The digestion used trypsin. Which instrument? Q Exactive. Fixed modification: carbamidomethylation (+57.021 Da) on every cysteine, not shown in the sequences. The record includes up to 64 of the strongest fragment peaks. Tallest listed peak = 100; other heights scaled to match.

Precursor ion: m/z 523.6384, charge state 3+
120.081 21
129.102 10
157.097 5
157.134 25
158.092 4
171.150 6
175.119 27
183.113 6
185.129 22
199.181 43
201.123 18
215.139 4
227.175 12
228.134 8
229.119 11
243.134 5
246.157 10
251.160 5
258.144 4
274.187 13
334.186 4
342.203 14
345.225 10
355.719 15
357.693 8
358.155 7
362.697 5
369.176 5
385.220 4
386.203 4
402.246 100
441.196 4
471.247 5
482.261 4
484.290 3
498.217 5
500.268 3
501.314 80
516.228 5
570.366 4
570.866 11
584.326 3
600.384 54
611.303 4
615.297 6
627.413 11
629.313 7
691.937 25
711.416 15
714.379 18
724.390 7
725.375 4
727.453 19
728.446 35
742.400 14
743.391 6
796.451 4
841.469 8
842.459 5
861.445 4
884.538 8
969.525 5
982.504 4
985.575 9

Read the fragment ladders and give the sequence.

In neutral form, the 3+ precursor at m/z 523.6384 has a mass of 1567.893 Da.

For the y series, read from the C-terminus and start from water plus a proton (19.018):
y1 175.119: +156.101 = R
y2 246.157: +71.038 = A
y3 345.225: +99.068 = V
y4 402.246: +57.021 = G
y5 501.314: +99.068 = V
y6 600.384: +99.070 = V
y7 728.446: +128.062 = Q
y(n) 884.538: +156.092 = a gap that may be R, or G + V (this step gives no order)
y(n) 985.575: +101.037 = T
Whole peptide (MH+) minus the last y ion: 583.33 = a gap (residues unknown)

b ladder (N-terminus first), start = proton (1.007):
b2 227.175: +226.168 = a gap consistent with L/I + L/I
b3 342.203: +115.028 = D
b5 584.326: +242.123 = a gap that may be E + L/I, or K + N (this step gives no order)
b7 742.400: +158.074 = a gap that may be A + S, or G + T (this step gives no order)
b8 841.469: +99.069 = V
b9 969.525: +128.056 = Q

Joining the ladders at b 742.400 and y 884.538: 57.03 = G

From these steps alone: [gap 226.168]D[gap 242.123]TGVQVVGVAR.

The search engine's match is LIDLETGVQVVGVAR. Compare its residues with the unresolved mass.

LI accounts for the 226.168 gap (calc. 226.168).
LE accounts for the 242.123 gap (calc. 242.127).
Total: 1567.893 Da calculated, 1567.893 Da from the precursor.

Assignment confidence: near certain, 99%
Fragment ions: 175.119 y(1), 246.157 y(2), 345.225 y(3), 402.246 y(4), 501.314 y(5), 251.160 y(5)^2, 600.384 y(6), 728.446 y(7), 884.538 y(9), 985.575 y(10), 227.175 b(2), 342.203 b(3), 584.326 b(5), 742.400 b(7), 841.469 b(8), 969.525 b(9), 158.092 y(1)-NH3, 385.220 y(4)-NH3, 484.290 y(5)-NH3, 711.416 y(7)-NH3, 724.390 b(7)-H2O, 199.181 a(2), 129.102 internal-GV-CO, 157.097 internal-GV, 201.123 internal-ID-CO, 215.139 internal-LE-CO, 228.134 internal-VQ, 229.119 internal-ID, 243.134 internal-LE, 258.144 internal-TGV, 386.203 internal-TGVQ, 471.247 internal-IDLE